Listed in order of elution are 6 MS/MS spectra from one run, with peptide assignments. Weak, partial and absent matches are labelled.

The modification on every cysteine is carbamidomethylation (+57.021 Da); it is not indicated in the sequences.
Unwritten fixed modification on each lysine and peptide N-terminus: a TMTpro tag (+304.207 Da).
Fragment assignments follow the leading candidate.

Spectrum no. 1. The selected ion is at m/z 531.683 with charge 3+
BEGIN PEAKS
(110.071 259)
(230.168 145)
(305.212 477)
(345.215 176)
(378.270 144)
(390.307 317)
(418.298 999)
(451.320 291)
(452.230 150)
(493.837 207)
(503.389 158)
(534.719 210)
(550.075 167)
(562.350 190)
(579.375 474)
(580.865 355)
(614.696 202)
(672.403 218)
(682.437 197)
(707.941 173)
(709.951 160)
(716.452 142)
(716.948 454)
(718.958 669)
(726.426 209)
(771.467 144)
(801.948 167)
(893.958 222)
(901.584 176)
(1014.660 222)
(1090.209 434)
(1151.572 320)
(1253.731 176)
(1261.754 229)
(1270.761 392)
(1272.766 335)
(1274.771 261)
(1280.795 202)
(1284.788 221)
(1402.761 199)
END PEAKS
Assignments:
ion	m/z
intact tag	305.212
b3²⁺	345.215
a1	390.307
b1	418.298
y1	451.320
y2-NH3	562.350
y2	579.375
b3-NH3	672.403
b4-NH3	771.467
b5	901.584
b6	1014.660
Putative IDs:
1) IRDVLIQK | confident, 99%
Bonds covered: 5 of 7 | Source protein: Protein IMPACT (IMPACT, Q9P2X3)

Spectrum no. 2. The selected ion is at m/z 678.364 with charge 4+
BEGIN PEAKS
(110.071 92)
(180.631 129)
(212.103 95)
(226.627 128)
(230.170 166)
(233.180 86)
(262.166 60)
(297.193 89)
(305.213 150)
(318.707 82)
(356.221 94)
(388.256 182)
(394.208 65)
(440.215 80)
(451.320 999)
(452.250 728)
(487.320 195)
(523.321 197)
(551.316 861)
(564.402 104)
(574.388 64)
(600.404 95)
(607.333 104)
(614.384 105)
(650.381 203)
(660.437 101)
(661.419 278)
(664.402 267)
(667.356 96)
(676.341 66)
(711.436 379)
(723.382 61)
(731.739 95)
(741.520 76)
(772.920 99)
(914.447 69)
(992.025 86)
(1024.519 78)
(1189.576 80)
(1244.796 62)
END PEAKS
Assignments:
ion	m/z
H immonium	110.071
int PGG	212.103
intact tag	305.213
y3²⁺	356.221
int PGGID	440.215
y1	451.320
b1	452.250
b2-CH4SO	487.320
a2	523.321
b2	551.316
b3-CH4SO	600.404
y2	614.384
b3	664.402
y3	711.436
Putative IDs:
1) M(ox)VIPGGIDVHTHFQM(ox)PYK | fairly confident, 90%
Bonds covered: 6 of 17 | Source protein: Dihydropyrimidinase-related protein 3 (DPYSL3, Q14195)

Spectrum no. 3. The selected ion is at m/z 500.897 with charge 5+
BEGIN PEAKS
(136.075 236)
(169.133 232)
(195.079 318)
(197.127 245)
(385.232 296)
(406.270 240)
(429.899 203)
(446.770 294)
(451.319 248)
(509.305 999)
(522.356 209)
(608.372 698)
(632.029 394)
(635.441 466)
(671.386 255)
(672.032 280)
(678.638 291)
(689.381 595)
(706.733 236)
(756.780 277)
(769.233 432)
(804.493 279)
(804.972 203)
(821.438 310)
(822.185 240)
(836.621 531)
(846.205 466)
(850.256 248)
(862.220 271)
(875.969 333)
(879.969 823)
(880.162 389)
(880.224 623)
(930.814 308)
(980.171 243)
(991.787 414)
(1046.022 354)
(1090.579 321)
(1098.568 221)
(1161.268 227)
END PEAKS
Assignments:
ion	m/z
y1	451.319
b2	509.305
y2	522.356
b3	608.372
y3	635.441
b5	804.493
Putative IDs:
1) FGVPVIADGGIQNVGHIAK | fairly confident, 90%
Bonds covered: 6 of 18 | Source protein: Inosine-5'-monophosphate dehydrogenase 2 (IMPDH2, P12268)

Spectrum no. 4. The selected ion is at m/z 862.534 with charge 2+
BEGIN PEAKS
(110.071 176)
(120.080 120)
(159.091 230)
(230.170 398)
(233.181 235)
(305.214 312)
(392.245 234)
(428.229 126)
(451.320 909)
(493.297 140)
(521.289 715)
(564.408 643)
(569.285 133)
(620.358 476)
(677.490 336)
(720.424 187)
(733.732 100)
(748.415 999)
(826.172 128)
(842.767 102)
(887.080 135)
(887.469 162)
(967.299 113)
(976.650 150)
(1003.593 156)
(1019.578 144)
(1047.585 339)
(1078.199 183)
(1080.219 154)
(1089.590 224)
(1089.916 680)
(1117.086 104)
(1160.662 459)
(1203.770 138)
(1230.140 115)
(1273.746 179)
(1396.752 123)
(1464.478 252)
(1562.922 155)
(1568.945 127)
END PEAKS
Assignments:
ion	m/z
W immonium	159.091
intact tag	305.214
b1	392.245
int QLW	428.229
y1	451.320
a2	493.297
b2	521.289
y2	564.408
b3	620.358
y3	677.490
a4	720.424
b4	748.415
y5	976.650
a6	1019.578
b6	1047.585
b7	1160.662
y7	1203.770
b8	1273.746
Putative IDs:
1) SEVQLWLLK | confident, 99%
Bonds covered: 7 of 8 | Source protein: Nuclear receptor coactivator 7 (NCOA7, Q8NI08)

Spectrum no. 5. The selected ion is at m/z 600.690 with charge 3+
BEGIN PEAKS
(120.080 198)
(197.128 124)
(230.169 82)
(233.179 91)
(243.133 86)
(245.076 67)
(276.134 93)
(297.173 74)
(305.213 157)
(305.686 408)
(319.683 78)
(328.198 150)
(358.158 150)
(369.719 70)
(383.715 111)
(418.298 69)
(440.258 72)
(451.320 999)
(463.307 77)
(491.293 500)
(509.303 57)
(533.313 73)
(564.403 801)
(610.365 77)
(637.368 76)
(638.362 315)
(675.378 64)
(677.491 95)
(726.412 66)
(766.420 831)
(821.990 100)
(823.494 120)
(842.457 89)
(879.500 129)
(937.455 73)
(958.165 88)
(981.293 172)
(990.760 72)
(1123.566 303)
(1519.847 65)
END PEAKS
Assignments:
ion	m/z
F immonium	120.080
int LE	243.133
int ED	245.076
int FQ	276.134
intact tag	305.213
int LED	358.158
y1	451.320
b1	491.293
y2	564.403
a2	610.365
b2	638.362
y3	677.491
b3	766.420
b4	879.500
b6	1123.566
Putative IDs:
1) WFQLEDLIK | confident, 99%
Bonds covered: 7 of 8 | Source protein: Nesprin-1 (SYNE1, Q8NF91)

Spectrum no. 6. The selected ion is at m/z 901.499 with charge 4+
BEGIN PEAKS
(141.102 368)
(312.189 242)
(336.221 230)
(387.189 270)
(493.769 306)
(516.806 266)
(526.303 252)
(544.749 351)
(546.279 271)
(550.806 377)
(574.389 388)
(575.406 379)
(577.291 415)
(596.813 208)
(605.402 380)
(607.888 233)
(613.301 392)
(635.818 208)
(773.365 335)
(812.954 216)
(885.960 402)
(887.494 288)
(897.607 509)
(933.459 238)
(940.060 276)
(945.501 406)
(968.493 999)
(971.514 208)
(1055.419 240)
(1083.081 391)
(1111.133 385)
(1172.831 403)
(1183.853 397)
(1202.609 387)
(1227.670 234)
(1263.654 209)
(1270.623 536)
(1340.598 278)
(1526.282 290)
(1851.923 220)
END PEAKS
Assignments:
ion	m/z
y4	546.279
b3	574.389
b6	897.607
y8	968.493
Putative IDs:
1) LGVPLLPLTPAIYTGAVEEPAEVPVPEQGWR | tentative, 60%

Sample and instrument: organism=Homo sapiens. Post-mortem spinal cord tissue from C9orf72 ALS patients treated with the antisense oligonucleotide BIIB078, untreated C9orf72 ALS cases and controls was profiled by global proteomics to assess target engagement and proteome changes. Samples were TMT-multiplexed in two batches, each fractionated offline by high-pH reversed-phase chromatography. Sample conditions: run type: fraction series; material: spinal cord tissue; extract: high-pH reversed-phase peptide fraction; fraction: 24. Proteolysis: trypsin. Measured on Orbitrap Astral (HCD).